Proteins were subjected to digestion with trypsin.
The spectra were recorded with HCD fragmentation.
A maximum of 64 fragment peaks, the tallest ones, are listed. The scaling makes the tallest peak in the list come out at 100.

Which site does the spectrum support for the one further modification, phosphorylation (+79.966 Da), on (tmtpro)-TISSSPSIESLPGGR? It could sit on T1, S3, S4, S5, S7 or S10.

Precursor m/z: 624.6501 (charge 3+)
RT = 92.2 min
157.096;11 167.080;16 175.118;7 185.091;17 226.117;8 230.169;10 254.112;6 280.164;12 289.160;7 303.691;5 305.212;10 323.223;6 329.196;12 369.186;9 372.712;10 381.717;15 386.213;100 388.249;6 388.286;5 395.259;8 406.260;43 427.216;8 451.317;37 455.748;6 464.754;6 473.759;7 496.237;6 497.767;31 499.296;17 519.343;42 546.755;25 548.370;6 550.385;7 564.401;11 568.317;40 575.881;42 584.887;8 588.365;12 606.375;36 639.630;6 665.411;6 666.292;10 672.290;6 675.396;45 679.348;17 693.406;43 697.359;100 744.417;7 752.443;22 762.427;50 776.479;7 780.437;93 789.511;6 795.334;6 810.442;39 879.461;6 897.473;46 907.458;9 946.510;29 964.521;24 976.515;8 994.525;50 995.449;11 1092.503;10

On the basis of y6 at 666.292, y7 at 795.334 and b7 at 964.521, the site that fits is S10, not S7. What is seen for y10 2+ at 546.755, b5 at 780.437 and b7 at 964.521 fits S10 and does not fit S5. Compatible with y10 2+ at 546.755, b4 at 693.406 and b5 at 780.437: S10. Not compatible: S4. It sits on S10: (tmtpro)-TISSSPSIES(ph)LPGGR.

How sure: secure, 99%
Peak annotations: y7-H3PO4 at 697.359; y4 at 386.213; b5 at 780.437; y10-H3PO4 at 994.525; b5-H2O at 762.427; y9-H3PO4 at 897.473; b4-H2O at 675.396; b1 at 406.260; b4 at 693.406; b2 at 519.343; y6-H3PO4 at 568.317; y8-H3PO4 at 810.442; b3 at 606.375; y10-H3PO4 2+ at 497.767; b7-H2O at 946.510; y10 2+ at 546.755; b7 at 964.521; a5 at 752.443; y5 at 499.296; int SP at 185.091; int SP-H2O at 167.080; b3-H2O at 588.365; int SP-CO at 157.096; y9 at 995.449; y6 at 666.292; cleaved tag at 305.212; y10 at 1092.503; y4-NH3 at 369.186; int PSIE at 427.216; y1 at 175.118; y3 at 289.160; y7 at 795.334; a4 at 665.411